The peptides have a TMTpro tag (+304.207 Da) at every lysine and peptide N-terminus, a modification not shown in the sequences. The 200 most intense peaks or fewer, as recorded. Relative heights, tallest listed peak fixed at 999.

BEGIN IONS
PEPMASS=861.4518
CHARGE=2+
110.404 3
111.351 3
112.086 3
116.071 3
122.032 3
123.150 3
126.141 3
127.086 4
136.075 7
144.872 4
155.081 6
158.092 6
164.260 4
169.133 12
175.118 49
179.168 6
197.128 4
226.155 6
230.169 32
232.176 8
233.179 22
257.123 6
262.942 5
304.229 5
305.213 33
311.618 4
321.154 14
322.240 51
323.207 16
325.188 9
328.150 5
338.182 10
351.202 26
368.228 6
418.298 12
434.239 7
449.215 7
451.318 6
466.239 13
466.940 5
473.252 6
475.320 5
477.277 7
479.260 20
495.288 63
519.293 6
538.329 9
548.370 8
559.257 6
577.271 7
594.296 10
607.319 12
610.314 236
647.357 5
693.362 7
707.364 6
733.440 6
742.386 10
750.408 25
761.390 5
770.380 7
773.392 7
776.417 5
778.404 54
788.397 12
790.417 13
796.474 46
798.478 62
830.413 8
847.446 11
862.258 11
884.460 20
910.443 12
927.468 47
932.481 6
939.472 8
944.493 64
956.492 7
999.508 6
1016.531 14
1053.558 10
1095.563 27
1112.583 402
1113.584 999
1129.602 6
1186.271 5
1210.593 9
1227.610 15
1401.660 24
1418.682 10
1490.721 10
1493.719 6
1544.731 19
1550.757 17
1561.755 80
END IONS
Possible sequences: {"W[+3.9949]DPAPGPVQQYR": "90%"}
Mods: oxidation to kynurenine on W1
Molecular formula: C72[13C]7H117N19[15N]2O22
Taxon: Mus musculus
Observed mass: 1720.889 Da
Peaks accounted for:
112.086: Imm-R-NH3
136.075: Imm-Y
158.092: y1-NH3
175.118: y1
305.213: cleaved tag
321.154: y2-NH3
325.188: internal PVQ
338.182: y2
351.202: internal PGPV
449.215: y3-NH3
466.239: y3
479.260: internal PGPVQ
495.288: b1
519.293: internal PAPGPV
577.271: y4-NH3
594.296: y4
607.319: internal PGPVQQ
610.314: b2
693.362: y5
707.364: b3
750.408: a4
773.392: y6-NH3
778.404: b4
790.417: y6
830.413: y7-NH3
847.446: y7
927.468: y8-NH3
932.481: b6
944.493: y8
1095.563: y10-NH3
1112.583: y10
1210.593: y11-NH3
1227.610: y11

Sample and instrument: Source organism: Mus musculus. Recorded for this sample: strain: C57BL/6J; genotype: wild type; mixed in run: ages 6, 15, 24 and 30 months. Protein cleavage by trypsin. Run on Orbitrap Fusion Lumos.